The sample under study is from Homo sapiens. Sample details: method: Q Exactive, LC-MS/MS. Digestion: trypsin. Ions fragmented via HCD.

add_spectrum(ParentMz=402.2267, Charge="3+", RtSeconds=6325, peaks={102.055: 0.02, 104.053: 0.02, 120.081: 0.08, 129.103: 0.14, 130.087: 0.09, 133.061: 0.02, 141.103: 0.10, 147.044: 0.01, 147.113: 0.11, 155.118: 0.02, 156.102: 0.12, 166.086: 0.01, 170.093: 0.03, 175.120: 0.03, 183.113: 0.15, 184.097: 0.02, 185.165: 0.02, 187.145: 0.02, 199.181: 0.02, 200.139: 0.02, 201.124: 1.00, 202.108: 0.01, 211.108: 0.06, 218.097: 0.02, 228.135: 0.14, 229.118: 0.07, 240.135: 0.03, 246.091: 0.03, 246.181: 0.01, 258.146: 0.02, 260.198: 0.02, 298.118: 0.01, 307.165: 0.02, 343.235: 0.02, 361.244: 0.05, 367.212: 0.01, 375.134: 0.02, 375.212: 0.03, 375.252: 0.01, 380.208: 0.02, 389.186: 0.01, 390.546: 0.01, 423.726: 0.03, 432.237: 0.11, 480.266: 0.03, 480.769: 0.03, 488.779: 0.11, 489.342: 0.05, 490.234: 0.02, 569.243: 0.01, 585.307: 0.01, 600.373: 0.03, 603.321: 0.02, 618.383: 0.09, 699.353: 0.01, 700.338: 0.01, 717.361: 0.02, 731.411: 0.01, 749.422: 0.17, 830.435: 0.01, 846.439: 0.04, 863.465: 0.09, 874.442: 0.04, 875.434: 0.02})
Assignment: DILNMEKTLK (99%)
Precursor error: +4.1 ppm; Explained intensity: 75%; Bond coverage: 8 of 9; Organism: Homo sapiens; Order not fixed by the main ion series: D1-I2
Labelled peaks: immonium E = 102.055 | immonium M = 104.053 | y_1-H2O = 129.103 | y_1-NH3 = 130.087 | y_1 = 147.113 | internal LN-CO = 200.139 | a_2 = 201.124 | b_2-H2O = 211.108 | internal NM-CO = 218.097 | internal LN = 228.135 | b_2 = 229.118 | internal EK-H2O = 240.135 | internal NM = 246.091 | internal EK = 258.146 | y_2 = 260.198 | y_3-H2O = 343.235 | y_3 = 361.244 | internal NME = 375.134 | y_6++ = 375.212 | internal MEK = 389.186 | y_7-NH3++ = 423.726 | y_7++ = 432.237 | y_8-NH3++ = 480.266 | y_8-NH3++ M+1 = 480.769 | y_8++ = 488.779 | y_4 = 489.342 | internal MEKT = 490.234 | y_5-H2O = 600.373 | y_5 = 618.383 | y_6-H2O = 731.411 | y_6 = 749.422 | y_7-NH3 = 846.439 | y_7 = 863.465